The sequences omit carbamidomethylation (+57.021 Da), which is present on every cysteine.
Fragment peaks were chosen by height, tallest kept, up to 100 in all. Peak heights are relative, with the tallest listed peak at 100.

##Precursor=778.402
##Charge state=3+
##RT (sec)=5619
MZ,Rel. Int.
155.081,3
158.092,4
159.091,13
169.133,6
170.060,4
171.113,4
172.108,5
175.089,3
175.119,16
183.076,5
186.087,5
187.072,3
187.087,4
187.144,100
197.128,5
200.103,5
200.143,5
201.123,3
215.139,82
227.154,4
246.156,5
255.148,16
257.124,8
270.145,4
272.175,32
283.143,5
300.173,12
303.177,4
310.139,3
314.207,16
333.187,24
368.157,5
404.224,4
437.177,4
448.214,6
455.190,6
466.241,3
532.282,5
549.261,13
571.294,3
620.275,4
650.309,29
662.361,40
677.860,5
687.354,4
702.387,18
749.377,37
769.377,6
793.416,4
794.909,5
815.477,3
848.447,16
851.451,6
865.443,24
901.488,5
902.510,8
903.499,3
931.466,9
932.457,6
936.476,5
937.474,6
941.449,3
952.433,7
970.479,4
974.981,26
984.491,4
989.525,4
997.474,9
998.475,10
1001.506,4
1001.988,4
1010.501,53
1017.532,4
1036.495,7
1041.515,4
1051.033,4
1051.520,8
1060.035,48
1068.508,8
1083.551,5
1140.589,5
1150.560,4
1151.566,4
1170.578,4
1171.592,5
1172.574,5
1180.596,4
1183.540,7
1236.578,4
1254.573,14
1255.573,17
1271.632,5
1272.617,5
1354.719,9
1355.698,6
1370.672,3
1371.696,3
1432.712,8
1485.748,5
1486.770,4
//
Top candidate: TLVASCIRPVAEGMVVTTDSAR (confidence 0.99)
Mods: only the fixed ones; Elemental formula: C97H169N29O33S2; Theoretical neutral mass: 2332.1879 Da; Intensity explained: 54%; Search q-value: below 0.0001; Protein's organism: Ruegeria pomeroyi; Precursor neutral mass: 2332.184 Da; Order not shown by the fragments: T1-L2, P9-V10, A11-G13
Peak assignments: 158.09 -> y1-NH3 | 171.11 -> internal VA | 175.12 -> y1 | 187.07 -> internal EG | 187.14 -> a2 | 197.13 -> b2-H2O | 201.12 -> internal VT | 215.14 -> b2 | 246.16 -> y2 | 314.21 -> b3 | 333.19 -> y3 | 448.21 -> y4 | 549.26 -> y5 | 650.31 -> y6 | 677.86 -> b13 2+ | 749.38 -> y7 | 794.91 -> y15 2+ | 848.45 -> y8 | 851.45 -> y16 2+ | 901.49 -> b8 | 931.47 -> y17 2+ | 974.98 -> y18 2+ | 1001.99 -> y19-NH3 2+ | 1010.50 -> y19 2+ | 1051.03 -> y20-H2O 2+ | 1051.52 -> y20-NH3 2+ | 1060.04 -> y20 2+ | 1236.58 -> y12 | 1354.72 -> b13 | 1432.71 -> y14 | 1485.75 -> b14

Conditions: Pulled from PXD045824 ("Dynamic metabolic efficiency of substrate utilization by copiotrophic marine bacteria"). The study covers Alteromonas macleodii and Ruegeria pomeroyi DSS-3. Protein extracts, tryptic digest; trap and C18 Reprosil-Gold nanoLC column, 190 min formic acid/acetonitrile gradient; Orbitrap Fusion, orbitrap MS1 at 240000 resolution, data-dependent ion-trap MS/MS, label-free. Experimental condition: strain: DSS-3; material: cells; medium: acetate. Protein digestion was performed with trypsin. Source instrument: Orbitrap Fusion.